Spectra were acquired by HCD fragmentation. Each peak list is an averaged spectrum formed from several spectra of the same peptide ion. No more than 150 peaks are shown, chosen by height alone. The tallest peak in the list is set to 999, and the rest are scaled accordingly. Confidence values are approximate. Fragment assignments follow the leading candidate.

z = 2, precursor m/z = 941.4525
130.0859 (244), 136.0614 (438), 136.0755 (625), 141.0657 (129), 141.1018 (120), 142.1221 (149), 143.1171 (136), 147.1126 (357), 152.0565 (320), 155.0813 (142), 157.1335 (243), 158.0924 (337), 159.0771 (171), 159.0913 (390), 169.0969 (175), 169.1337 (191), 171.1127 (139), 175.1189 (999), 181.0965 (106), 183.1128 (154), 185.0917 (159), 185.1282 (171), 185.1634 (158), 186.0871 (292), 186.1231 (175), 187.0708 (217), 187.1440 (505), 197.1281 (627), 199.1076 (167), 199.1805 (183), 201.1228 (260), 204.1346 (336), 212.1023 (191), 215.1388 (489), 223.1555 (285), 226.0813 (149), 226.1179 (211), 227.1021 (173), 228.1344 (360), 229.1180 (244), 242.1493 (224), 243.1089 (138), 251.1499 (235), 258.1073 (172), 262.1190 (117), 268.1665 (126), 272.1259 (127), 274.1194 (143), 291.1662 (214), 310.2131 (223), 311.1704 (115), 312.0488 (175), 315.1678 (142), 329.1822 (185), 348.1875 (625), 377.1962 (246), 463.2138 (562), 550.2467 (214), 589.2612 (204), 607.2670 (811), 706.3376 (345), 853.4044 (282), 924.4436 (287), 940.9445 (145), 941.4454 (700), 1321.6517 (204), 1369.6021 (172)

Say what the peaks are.
147.1126	y1 +K
204.1346	y2 +G
291.1662	y3 +S
348.1875	y4 +G
463.2138	y5 +N(+0.98)
550.2467	y6 +S
607.2670	y7 +G
706.3376	y8 +V
853.4044	y9 +F
924.4436	y10 +A
1369.6021	y14
215.1388	b2 +LT
130.0859	y1-NH3
186.1231	y2-H2O
589.2612	y7-H2O
197.1281	b2-H2O
310.2131	b3-H2O
187.1440	a2
941.4454	parent++
158.0924	NA-CO internal
186.0871	NA internal
228.1344	LN internal
243.1089	NAG internal
274.1194	SW internal
311.1704	TLN-H2O internal
329.1822	TLN internal
159.0913	W immonium

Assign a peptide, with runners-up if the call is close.
1) LTLNAGDSWAFVGSN(+0.98)GSGK (very high, 99%)

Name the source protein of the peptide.
ABC transporter ATP-binding protein ModF (modF, P31060), residues 24 to 42.

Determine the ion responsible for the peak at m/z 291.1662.
The m/z 291.1662 peak is y3, meaning the last 3 residues (SGK), charge 1+.

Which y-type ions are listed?
y1, y2, y3, y4, y5, y6, y7, y8, y9, y10 and y14.